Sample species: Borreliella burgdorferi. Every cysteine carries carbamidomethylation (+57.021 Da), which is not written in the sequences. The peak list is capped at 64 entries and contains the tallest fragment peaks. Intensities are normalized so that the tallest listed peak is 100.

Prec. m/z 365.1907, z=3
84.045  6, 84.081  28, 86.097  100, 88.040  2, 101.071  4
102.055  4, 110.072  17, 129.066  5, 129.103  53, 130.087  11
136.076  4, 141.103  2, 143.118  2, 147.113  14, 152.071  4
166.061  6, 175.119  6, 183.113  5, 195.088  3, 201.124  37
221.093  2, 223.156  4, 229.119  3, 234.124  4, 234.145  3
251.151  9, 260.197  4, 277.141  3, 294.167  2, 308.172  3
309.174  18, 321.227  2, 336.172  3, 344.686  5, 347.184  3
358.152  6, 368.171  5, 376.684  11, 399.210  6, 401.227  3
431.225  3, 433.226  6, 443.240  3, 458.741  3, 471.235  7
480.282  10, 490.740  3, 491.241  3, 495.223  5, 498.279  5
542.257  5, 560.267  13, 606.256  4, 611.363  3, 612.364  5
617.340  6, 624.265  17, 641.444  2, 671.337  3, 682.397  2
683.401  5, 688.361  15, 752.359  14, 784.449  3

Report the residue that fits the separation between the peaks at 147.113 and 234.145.
That is a gap of 87.032, so it matches serine (S) (residue mass 87.032).

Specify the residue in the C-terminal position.
Lysine, i.e. K.

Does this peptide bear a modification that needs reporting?
The answer is yes: oxidation on M7.

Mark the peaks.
{"y1": 147.113, "y2": 234.145, "y4": 495.223, "y5": 624.265, "y6": 752.359, "y6++": 376.684, "y7++": 433.226, "y8++": 490.740, "b2": 229.119, "y1-H2O": 129.103, "y1-NH3": 130.087, "y4-CH4SO": 431.225, "y5-CH4SO": 560.267, "y5-H2O": 606.256, "y6-CH4SO": 688.361, "y6-CH4SO++": 344.686, "y6-NH3++": 368.171, "y7-CH4SO++": 401.227, "y8-CH4SO++": 458.741, "a2": 201.124, "imm E-H2O": 84.045, "imm K-NH3": 84.081, "imm L/I": 86.097, "imm D": 88.040, "imm E": 102.055, "y8++ isotope": 491.241}

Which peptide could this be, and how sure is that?
IDIKENM(+15.99)SK
Confidence: 0.99
Next best: none